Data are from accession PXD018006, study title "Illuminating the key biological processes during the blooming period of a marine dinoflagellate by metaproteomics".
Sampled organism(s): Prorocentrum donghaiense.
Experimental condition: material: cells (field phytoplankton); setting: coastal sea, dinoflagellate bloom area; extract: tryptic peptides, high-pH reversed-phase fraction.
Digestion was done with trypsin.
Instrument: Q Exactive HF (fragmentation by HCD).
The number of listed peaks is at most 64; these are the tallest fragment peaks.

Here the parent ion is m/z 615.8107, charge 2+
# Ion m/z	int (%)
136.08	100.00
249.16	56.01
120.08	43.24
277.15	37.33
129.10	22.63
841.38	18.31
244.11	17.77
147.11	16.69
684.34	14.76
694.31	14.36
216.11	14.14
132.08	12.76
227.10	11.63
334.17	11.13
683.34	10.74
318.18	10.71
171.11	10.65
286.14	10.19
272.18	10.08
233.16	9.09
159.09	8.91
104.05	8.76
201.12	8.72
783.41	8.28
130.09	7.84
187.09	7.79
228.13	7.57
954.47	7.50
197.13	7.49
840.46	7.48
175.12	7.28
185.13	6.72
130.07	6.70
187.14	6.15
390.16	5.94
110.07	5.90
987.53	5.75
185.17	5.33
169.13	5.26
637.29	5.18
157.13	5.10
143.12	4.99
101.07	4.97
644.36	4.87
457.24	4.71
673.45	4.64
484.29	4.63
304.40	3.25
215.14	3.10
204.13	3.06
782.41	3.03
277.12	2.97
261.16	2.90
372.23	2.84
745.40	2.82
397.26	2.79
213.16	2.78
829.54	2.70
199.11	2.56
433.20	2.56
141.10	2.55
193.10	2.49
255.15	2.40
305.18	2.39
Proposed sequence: IYIFGGFDGNK
Estimated probability: 99%
Formula: C59H83N13O16
Precursor error: -1.0 ppm
Matched intensity: 52%
Cleavages seen: 8 of 10
From protein: BTB domain-containing protein (PCOR1329_LOCUS60254, A0ABN9VQB9)
Order not fixed by the main ion series: I1-Y2, G6-F7
Interpreted peaks:
| m/z | ion |
|---|---|
| 147.11 | y1 |
| 261.16 | y2 |
| 318.18 | y3 |
| 433.20 | y4 |
| 637.29 | y6 |
| 694.31 | y7 |
| 841.38 | y8 |
| 954.47 | y9 |
| 277.15 | b2 |
| 129.10 | y1-H2O |
| 130.09 | y1-NH3 |
| 372.23 | b3-H2O |
| 249.16 | a2 |
| 120.08 | imm(F) |
| 136.08 | imm(Y) |